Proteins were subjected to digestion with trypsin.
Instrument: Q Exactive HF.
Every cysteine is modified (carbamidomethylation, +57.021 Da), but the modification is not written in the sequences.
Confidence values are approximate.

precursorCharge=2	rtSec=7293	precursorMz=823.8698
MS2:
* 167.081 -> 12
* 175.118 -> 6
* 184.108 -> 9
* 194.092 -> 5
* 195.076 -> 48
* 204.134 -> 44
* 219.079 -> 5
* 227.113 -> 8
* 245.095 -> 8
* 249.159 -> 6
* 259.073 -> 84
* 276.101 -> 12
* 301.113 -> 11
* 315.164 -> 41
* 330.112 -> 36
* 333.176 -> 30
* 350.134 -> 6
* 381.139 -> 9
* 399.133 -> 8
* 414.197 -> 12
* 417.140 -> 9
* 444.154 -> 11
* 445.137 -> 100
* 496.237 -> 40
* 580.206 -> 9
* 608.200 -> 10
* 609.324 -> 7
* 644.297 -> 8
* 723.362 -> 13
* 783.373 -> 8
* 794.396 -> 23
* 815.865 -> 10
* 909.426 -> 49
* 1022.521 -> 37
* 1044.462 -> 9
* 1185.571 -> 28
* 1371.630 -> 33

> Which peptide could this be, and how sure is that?
QM[+15.9949]ADYLDANLYEGK
Confidence: 0.99
Runners-up: none found

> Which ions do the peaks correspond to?
y2 = 204.134, internal M[+15.9949]A = 219.079, b2-NH3 = 259.073, b2 = 276.101, internal DAN = 301.113, y3-H2O = 315.164, b3-NH3 = 330.112, y3 = 333.176, internal ADY = 350.134, internal LDAN = 414.197, b4-H2O = 444.154, b4-NH3 = 445.137, y4 = 496.237, b5-NH3 = 608.200, y5 = 609.324, y6 = 723.362, y7 = 794.396, y8 = 909.426, y9 = 1022.521, y10 = 1185.571, y12 = 1371.630